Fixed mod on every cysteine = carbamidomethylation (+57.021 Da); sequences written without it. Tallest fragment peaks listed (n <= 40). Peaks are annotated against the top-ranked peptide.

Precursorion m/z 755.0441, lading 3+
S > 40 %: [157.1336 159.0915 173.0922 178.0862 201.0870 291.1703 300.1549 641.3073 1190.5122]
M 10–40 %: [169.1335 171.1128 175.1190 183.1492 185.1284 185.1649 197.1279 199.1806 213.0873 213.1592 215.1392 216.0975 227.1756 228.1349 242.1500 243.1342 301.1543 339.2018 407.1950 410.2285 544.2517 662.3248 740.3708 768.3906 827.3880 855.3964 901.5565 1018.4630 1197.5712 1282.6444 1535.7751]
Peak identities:
y3 +MEK: 407.1950
y4 +H: 544.2517
y5 +P: 641.3073
y6 +W: 827.3880
y9 +EQL: 1197.5712
y12 +PLQ: 1535.7751
y12²⁺: 768.3906
b2 +AE: 201.0870
b3 +V: 300.1549
a2: 173.0922
internal-PLQ: 339.2018
Imm-W: 159.0915
Candidate peptides:
1) AEVLEWPLQEQLWPHMEK: 90%
Mods: none | Formula: C105H155N25O29S | Theoretical neutral mass: 2262.1143 Da | Error: -1.7 ppm | Matched intensity: 38% | Bond coverage: 8 of 17 | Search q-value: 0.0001 | Neutral mass: 2262.110 Da

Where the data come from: The origin of the sample is Taeniopygia guttata. The study characterises the germline-restricted chromosome (GRC) of the zebra finch and tests whether GRC-linked gene paralogs are translated. Testes from seven males and ovaries from two females were analysed by gel-fractionated shotgun proteomics, searching for peptides specific to GRC-linked versus autosomal paralogs. Gonads dounced in RIPA buffer, 150 µg protein run on NuPAGE gel, 4 molecular-weight fractions per sample, in-gel trypsin digestion, StageTip desalting; EASY-nLC 1200 C18 215-min gradient, Q Exactive HF Top20 DDA, MaxQuant LFQ. Sample conditions: run type: fraction series; extract: RIPA buffer protein extract, SDS-PAGE in-gel tryptic digest. Digested with trypsin. Acquired with HCD fragmentation.